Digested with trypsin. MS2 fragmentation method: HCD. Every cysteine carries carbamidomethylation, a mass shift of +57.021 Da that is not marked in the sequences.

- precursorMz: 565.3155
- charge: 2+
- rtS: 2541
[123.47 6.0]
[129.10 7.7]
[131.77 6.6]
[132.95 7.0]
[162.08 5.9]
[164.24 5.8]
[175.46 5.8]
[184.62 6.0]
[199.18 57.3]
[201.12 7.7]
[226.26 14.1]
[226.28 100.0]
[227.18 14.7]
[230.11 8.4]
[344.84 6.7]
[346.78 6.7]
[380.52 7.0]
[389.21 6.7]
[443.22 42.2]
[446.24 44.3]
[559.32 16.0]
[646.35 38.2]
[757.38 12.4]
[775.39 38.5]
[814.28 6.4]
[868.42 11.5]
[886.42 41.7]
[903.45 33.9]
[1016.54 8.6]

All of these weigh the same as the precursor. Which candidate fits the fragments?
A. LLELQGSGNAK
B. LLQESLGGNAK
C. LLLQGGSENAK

The answer is B. For the b and y ions, the match counts are 4 for A, 8 for B and 3 for C.

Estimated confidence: firm, 99%
Peak labels:
mz,ion
389.21,y4
446.24,y5
559.32,y6
646.35,y7
775.39,y8
903.45,y9
1016.54,y10
227.18,b2
129.10,y1-H2O
201.12,y2-NH3
757.38,y8-H2O
886.42,y9-NH3
443.22,y9-H2O(2+)
199.18,a2